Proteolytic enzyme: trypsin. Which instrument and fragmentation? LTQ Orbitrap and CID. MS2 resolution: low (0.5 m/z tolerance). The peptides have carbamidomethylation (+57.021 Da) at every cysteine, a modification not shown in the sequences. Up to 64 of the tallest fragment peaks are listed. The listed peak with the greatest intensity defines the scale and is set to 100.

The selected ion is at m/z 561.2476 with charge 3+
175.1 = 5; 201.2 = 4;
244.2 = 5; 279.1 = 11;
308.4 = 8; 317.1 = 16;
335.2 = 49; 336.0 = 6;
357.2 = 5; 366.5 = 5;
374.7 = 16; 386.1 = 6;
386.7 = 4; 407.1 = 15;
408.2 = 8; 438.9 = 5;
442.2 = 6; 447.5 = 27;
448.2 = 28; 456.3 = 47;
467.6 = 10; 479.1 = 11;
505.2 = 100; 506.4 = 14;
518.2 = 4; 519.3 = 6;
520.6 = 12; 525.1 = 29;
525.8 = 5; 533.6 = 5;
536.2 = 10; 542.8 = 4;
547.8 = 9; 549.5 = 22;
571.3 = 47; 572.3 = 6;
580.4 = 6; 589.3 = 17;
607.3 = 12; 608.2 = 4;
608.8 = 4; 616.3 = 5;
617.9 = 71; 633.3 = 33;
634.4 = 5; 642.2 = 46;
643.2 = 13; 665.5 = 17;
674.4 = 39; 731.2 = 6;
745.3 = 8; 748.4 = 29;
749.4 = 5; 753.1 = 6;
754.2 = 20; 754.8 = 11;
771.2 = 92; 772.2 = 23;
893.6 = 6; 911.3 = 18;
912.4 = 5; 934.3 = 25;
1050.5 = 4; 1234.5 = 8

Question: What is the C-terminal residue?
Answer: Arginine, symbol R.

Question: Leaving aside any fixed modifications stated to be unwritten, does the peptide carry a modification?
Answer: No, none.

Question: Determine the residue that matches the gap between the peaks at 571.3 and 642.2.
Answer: The gap comes to 70.9. The residue that fits is alanine (A), residue mass 71.0.

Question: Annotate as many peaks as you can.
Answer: [(175.1, "y1+"), (335.2, "y2+"), (448.2, "y3+"), (505.2, "y4+"), (633.3, "y5+"), (748.4, "y6+"), (374.7, "y6++"), (911.3, "y7+"), (456.3, "y7++"), (520.6, "y8++"), (442.2, "b4+"), (571.3, "b5+"), (642.2, "b6+"), (771.2, "b7+"), (386.1, "b7++"), (934.3, "b8+"), (467.6, "b8++"), (525.1, "b9++"), (589.3, "b10++"), (1234.5, "b11+"), (617.9, "b11++"), (674.4, "b12++"), (754.2, "b13++"), (616.3, "y5-NH3+"), (731.2, "y6-NH3+"), (580.4, "b10-H2O++"), (608.8, "b11-H2O++"), (665.5, "b12-H2O++"), (745.3, "b13-H2O++"), (317.1, "y2-H2O+ or y5++"), (506.4, "y4+ 13C"), (572.3, "b5+ 13C"), (634.4, "y5+ 13C"), (643.2, "b6+ 13C"), (749.4, "y6+ 13C"), (772.2, "b7+ 13C"), (912.4, "y7+ 13C")]

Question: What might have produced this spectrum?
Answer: PACLEAEYDQGLCR (very strong, 99%)

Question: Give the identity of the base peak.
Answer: Peak m/z 505.2 -> y4+: the last 4 residues (GLCR), charge 1+.

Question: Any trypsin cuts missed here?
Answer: None were missed.

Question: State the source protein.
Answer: Non-structural maintenance of chromosomes element 4 (Nsmce4a, G3XA30), residues 67 to 80.

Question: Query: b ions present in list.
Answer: b4, b5, b6, b7, b8, b9, b10, b11, b12 and b13.